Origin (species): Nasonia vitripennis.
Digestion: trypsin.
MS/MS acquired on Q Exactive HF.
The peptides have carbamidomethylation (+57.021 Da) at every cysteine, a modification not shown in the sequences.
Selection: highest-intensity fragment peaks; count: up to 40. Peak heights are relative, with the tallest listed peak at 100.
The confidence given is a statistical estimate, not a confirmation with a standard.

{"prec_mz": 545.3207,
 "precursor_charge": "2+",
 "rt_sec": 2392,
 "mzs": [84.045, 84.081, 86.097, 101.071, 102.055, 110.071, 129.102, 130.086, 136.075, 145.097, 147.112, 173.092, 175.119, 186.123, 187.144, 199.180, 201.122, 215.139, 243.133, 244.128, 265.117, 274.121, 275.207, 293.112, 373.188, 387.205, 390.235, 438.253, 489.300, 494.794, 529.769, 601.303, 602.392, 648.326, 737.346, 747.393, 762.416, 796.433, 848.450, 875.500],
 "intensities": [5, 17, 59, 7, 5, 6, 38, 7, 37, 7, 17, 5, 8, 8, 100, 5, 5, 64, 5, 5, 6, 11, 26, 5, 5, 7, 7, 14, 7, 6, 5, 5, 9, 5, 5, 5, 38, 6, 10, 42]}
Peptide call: TLICLVDKK
Probability correct: 0.99
Other candidates: none found
Chemical formula: C48H88N12O14S
Mass error: +0.4 ppm
Share of listed intensity explained: 74%
Neutral mass: 1088.627 Da
Order not fixed by the main ion series: C4-L5
Ions assigned: 84.081 imm. K-NH3, 86.097 imm. L/I, 129.102 y1-H2O, 130.086 y1-NH3, 147.112 y1, 187.144 a2, 215.139 b2, 244.128 internal DK, 274.121 internal IC, 275.207 y2, 373.188 internal CLV, 387.205 internal LIC, 390.235 y3, 438.253 y7++, 489.300 y4, 494.794 y8++, 762.416 y6, 875.500 y7